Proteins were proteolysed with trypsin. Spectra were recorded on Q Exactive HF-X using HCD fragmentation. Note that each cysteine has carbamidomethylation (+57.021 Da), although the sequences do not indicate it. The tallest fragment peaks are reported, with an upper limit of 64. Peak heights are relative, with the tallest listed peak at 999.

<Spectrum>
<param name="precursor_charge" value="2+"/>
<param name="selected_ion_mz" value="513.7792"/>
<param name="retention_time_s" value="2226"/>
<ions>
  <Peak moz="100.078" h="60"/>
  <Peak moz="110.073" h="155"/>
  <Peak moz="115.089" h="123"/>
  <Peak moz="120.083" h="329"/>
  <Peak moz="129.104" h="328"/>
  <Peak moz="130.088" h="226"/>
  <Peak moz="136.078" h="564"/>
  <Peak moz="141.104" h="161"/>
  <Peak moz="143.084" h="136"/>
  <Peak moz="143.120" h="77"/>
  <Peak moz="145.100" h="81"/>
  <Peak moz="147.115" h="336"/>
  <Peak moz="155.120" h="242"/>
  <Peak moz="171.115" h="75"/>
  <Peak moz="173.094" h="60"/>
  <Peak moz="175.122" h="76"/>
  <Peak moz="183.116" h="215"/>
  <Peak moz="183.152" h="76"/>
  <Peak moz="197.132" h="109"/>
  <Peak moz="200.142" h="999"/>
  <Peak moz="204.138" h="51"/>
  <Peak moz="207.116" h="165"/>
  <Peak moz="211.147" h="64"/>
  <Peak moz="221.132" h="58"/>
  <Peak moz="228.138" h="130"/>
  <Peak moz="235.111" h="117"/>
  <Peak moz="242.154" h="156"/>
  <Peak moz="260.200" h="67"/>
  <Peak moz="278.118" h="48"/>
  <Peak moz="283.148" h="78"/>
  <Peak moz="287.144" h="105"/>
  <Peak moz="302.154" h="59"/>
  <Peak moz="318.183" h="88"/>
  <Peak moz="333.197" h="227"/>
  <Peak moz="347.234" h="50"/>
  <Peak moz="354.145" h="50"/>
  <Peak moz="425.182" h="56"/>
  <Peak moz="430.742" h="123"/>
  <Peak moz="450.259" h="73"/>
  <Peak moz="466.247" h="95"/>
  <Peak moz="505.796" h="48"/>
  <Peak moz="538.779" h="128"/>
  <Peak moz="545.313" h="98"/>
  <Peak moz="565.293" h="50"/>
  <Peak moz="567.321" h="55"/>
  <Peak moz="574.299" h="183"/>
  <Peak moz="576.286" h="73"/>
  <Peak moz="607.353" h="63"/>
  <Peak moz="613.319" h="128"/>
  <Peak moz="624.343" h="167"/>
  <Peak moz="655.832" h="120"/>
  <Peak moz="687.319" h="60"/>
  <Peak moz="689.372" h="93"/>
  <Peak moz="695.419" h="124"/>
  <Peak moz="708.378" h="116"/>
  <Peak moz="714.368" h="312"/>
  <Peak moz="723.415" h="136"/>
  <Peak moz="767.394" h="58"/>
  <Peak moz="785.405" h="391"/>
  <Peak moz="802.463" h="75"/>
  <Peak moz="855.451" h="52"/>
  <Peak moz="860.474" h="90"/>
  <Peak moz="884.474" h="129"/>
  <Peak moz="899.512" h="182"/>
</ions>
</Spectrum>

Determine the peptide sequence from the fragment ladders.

The neutral mass of the precursor (m/z 513.7792, 2+) is 1025.544 Da.

The y ions, taken from the C-terminus, build up from water plus a proton (19.018):
y1 175.122: +156.104 = R
y3 466.247: +291.125 = a gap consistent with Q + Y
y4 613.319: +147.072 = F
y5 714.368: +101.049 = T
y6 785.405: +71.037 = A
y7 884.474: +99.069 = V
From the last y ion to the whole peptide (MH+): 142.08 = possibly A + A

b series from the N-terminal end, starting value H+ (1.007):
b2 143.084: +142.077 = possibly A + A
b3 242.154: +99.070 = V

Sequence with mass gaps: [142.077]VATF[291.125]R.

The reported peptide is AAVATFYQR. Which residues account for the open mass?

142.077: AA, 142.074 by calculation
291.125: YQ, 291.122 by calculation
Calculated mass 1025.529 Da; observed 1025.544 Da.

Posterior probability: 99%
Assigned peaks: imm(Y) at 136.078, y6 at 785.405, imm(F) at 120.083, y5 at 714.368, b3 at 242.154, b2 at 143.084, y7 at 884.474, y4 at 613.319, a2 at 115.089, y3 at 466.247, y1 at 175.122, y6-18 at 767.394
Apparently also in the isolation window: NIYASEHVYNSIK, 3+, precursor 513.27. Ions: y1 at 147.115, b2 at 228.138, y2 at 260.200, y3 at 347.234, y5 at 624.343, y6 at 723.415, y7 at 860.474